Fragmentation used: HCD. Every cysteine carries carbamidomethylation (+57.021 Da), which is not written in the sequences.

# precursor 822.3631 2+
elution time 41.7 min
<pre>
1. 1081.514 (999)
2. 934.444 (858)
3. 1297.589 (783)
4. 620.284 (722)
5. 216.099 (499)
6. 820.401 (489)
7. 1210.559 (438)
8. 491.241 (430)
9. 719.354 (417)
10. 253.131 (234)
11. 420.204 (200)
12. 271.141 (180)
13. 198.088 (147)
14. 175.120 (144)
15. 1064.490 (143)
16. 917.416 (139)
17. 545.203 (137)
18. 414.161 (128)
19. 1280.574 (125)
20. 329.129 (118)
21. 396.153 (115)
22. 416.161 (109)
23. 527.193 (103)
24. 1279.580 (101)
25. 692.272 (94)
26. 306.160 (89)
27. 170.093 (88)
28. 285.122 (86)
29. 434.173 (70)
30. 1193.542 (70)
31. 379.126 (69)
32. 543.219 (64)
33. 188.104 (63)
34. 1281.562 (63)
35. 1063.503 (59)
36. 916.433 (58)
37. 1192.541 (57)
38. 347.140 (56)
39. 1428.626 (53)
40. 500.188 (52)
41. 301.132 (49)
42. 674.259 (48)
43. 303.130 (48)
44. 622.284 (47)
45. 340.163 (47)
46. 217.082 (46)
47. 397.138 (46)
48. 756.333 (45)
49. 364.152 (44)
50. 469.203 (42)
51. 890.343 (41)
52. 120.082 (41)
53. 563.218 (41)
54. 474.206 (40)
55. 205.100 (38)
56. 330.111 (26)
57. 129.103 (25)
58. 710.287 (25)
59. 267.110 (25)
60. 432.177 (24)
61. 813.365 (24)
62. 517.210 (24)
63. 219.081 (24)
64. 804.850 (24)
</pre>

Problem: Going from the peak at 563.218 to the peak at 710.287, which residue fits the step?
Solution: The difference is 147.069, which corresponds to phenylalanine (F), residue mass 147.068.

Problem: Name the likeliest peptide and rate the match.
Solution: GGTMSEFNTVEANMR
Certainty: 0.99

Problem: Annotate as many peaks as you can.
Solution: 175.12: y1, 306.16: y2, 420.20: y3, 491.24: y4, 620.28: y5, 719.35: y6, 820.40: y7, 934.44: y8, 1081.51: y9, 1210.56: y10, 1297.59: y11, 1428.63: y12, 216.10: b3, 347.14: b4, 434.17: b5, 563.22: b6, 710.29: b7, 916.43: y8-H2O, 917.42: y8-NH3, 1063.50: y9-H2O, 1064.49: y9-NH3, 1192.54: y10-H2O, 1279.58: y11-H2O, 756.33: y13-H2O(2+), 198.09: b3-H2O, 329.13: b4-H2O, 416.16: b5-H2O, 545.20: b6-H2O, 692.27: b7-H2O, 188.10: a3, 813.37: precursor-H2O(2+), 217.08: internal-SE, 219.08: internal-MS, 364.15: internal-SEF, 120.08: immonium F, 1193.54: y10-H2O isotope, 1280.57: y11-H2O isotope

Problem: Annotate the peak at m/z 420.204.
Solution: The signal at m/z 420.204 is annotated y3: the last 3 residues (NMR), charge 1+.